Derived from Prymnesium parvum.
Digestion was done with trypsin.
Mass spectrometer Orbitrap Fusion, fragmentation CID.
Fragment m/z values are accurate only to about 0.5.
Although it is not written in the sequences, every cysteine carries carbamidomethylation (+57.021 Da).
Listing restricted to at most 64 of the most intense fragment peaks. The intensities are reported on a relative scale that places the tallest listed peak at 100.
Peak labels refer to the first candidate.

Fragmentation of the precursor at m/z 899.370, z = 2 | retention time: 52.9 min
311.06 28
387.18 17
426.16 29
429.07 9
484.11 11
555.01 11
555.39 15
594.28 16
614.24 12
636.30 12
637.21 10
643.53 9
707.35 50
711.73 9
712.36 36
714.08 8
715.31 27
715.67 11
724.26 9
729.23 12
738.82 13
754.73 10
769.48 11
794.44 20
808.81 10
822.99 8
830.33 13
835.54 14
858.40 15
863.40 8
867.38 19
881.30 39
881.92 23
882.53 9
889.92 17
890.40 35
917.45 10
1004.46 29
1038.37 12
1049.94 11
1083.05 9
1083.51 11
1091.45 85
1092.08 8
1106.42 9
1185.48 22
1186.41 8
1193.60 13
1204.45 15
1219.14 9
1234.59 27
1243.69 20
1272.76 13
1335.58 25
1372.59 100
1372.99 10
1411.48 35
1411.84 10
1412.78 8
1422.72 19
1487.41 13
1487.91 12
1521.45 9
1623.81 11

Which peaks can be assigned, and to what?
mz,ion
311.06,b2+
387.18,y3+
426.16,b3+
555.39,y5+
594.28,b5+
707.35,b6+
715.31,y6+
794.44,b7+
830.33,y7+
863.40,b8-H2O+
881.30,b8+
890.40,p-H2O++
917.45,y8+
1004.46,y9+
1083.51,b10+
1091.45,y10+
1204.45,y11+
1372.59,y13+
1411.48,b13+

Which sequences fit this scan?
M[+15.9949]YDPALSSSDCPAPDR
Confidence: very strong

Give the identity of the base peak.
m/z 1372.59 corresponds to y13+, i.e. the last 13 residues (PALSSSDCPAPDR), charge 1+.

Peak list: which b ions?
b2, b3, b5, b6, b7, b8, b10 and b13.